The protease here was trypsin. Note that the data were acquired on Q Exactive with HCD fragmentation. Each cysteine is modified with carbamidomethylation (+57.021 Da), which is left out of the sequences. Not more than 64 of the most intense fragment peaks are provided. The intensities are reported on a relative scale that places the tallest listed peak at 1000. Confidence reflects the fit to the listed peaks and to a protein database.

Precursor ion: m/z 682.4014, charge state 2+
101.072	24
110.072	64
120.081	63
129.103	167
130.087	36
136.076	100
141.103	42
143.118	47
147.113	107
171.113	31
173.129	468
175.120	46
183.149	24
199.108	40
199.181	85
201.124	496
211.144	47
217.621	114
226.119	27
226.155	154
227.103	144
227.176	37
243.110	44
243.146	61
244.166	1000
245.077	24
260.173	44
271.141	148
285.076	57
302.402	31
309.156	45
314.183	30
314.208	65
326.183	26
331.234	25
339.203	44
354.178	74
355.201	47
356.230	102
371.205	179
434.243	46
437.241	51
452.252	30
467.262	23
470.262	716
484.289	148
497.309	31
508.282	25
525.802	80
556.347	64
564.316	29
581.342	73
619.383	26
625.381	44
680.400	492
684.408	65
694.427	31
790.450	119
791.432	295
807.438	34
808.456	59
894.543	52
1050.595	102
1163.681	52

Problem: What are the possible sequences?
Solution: SLLK(gg)QPIPEPK [99%]

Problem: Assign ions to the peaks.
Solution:
imm Q	101.072
y1-H2O	129.103
y1-NH3	130.087
y1	147.113
a2	173.129
int. PI-CO	183.149
int. PE-CO	199.108
int. LL-CO	199.181
b2	201.124
int. PI	211.144
int. QP	226.119
y2-H2O	226.155
int. PE	227.103
int. LL	227.176
y2	244.166
b3	314.208
int. QPI	339.203
y3-H2O	355.201
int. LK(gg)	356.230
int. K(gg)Q	371.205
int. PIPE	437.241
y4-H2O	452.252
y4	470.262
int. LK(gg)Q	484.289
y8++	525.802
b4	556.347
int. LK(gg)QP	581.342
y6	680.400
b5	684.408
y7-H2O	790.450
y7-NH3	791.432
y7	808.456
b7	894.543
y8	1050.595
y9	1163.681

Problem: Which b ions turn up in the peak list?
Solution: b2, b3, b4, b5 and b7.

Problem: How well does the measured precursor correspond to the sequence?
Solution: The expected m/z is 682.4008, making the error +0.8 ppm.

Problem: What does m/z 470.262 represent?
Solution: m/z 470.262 represents y4, namely the last 4 residues (PEPK), charge 1+.

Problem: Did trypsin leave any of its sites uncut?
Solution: It has none.